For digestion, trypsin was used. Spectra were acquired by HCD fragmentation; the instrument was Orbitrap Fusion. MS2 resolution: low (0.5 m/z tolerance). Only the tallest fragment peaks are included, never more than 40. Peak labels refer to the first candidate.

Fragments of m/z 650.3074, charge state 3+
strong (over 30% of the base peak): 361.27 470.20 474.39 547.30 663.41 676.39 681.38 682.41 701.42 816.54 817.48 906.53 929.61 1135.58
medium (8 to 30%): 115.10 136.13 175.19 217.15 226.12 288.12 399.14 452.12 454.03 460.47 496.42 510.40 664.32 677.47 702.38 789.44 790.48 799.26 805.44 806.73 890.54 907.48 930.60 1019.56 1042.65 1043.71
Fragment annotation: 175.19 y1 +R; 460.47 y3 +WV; 547.30 y4 +S; 676.39 y5 +E; 789.44 y6 +L; 890.54 y7 +T; 496.42 y8^2 +T; 1135.58 y10 +GS; 399.14 b4; 470.20 b5 +A; 452.12 b5-H2O; 677.47 y5 iso1; 790.48 y6 iso1
Peptide call: [Gln->pyro-Glu]-QASEAMNVGSTTLESWVR (prob. 99%)
Monoisotopic mass: 1947.8996 Da
Precursor mass error: +0.4 ppm
Cleavages seen: 10 of 17
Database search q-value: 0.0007
Order taken from the database: Q1-E4, M6-V8, G9-S10, W16-V17